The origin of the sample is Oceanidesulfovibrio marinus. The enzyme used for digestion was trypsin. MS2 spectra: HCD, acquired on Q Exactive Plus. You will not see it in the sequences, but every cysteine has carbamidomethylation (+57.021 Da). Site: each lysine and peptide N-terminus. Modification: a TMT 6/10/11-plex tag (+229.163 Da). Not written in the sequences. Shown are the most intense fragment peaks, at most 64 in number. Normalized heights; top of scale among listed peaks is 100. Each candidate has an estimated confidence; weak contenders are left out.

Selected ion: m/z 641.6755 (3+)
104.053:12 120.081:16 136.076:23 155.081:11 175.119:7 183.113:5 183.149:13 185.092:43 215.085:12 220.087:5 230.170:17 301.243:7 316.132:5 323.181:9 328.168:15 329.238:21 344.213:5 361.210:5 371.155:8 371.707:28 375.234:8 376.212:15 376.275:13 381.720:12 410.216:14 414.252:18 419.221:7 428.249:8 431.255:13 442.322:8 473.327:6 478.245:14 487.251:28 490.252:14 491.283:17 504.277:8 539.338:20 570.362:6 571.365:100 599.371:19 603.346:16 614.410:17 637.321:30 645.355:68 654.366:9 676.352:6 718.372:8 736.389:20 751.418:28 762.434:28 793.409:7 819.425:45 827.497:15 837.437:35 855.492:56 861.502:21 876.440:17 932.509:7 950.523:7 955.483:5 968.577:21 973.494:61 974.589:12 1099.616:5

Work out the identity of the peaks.
104.053 (M immonium), 120.081 (F immonium), 175.119 (y_1), 230.170 (tag ion), 361.210 (b_1), 371.155 (PGTD internal), 375.234 (y_3), 410.216 (y_7 2+), 478.245 (y_9-H2O 2+), 487.251 (y_9 2+), 490.252 (b_2), 504.277 (y_4), 603.346 (y_5), 637.321 (b_3), 718.372 (y_6), 736.389 (b_4), 819.425 (y_7), 837.437 (b_5), 876.440 (y_8), 932.509 (b_6-H2O), 950.523 (b_6), 955.483 (y_9-H2O), 973.494 (y_9)

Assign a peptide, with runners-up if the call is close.
MEFVTLPGTDVELSR (prob. 0.99)

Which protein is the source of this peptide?
Aldo/keto reductase (DQK91_07495, A0A6P1ZMS0), residues 1 to 15.

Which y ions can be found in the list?
y1, y3, y4, y5, y6, y7, y8 and y9.